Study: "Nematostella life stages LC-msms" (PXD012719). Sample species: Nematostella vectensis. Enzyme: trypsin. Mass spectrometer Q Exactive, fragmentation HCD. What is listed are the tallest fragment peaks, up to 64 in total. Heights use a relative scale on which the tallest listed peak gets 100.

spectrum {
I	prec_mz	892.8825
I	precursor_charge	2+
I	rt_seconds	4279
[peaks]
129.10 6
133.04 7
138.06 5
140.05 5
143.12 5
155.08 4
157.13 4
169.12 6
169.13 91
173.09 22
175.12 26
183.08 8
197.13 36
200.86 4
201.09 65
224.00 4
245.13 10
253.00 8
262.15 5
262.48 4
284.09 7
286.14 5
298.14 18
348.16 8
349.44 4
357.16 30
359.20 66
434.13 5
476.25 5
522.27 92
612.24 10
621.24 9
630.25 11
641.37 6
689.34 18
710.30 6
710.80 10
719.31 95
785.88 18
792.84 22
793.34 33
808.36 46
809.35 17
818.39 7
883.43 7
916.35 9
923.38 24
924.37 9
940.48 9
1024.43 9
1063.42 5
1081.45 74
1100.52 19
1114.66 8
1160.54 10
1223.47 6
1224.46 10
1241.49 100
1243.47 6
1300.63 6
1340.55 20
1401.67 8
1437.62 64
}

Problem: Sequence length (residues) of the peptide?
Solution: The peptide is 16 residues long.

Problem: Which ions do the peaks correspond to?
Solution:
| m/z | ion |
|---|---|
| 175.12 | y1 |
| 262.15 | y2 |
| 359.20 | y3 |
| 522.27 | y4 |
| 808.36 | y7 |
| 923.38 | y8 |
| 1024.43 | y9 |
| 1081.45 | y10 |
| 1241.49 | y11 |
| 621.24 | y11++ |
| 1340.55 | y12 |
| 1437.62 | y13 |
| 719.31 | y13++ |
| 792.84 | y14++ |
| 201.09 | b2 |
| 348.16 | b3 |
| 245.13 | y2-NH3 |
| 1223.47 | y11-H2O |
| 1224.46 | y11-NH3 |
| 612.24 | y11-H2O++ |
| 710.30 | y13-H2O++ |
| 710.80 | y13-NH3++ |
| 183.08 | b2-H2O |
| 173.09 | a2 |
| 169.13 | internal PV-CO |
| 197.13 | internal PV |
| 357.16 | internal PVC[+57.0215] |
| 434.13 | internal C[+57.0215]GTD |
| 630.25 | internal PVC[+57.0215]GTD |
| 133.04 | imm C(cam) |
| 793.34 | y14++ M+1 |

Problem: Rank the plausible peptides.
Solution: EAFPVC[+57.0215]GTDGNDYPSR [secure, 99%]

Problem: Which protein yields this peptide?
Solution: Uncharacterized protein (NEMVEDRAFT_v1g196524, A7RFR0), residues 79 to 94.

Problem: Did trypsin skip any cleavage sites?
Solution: There are none.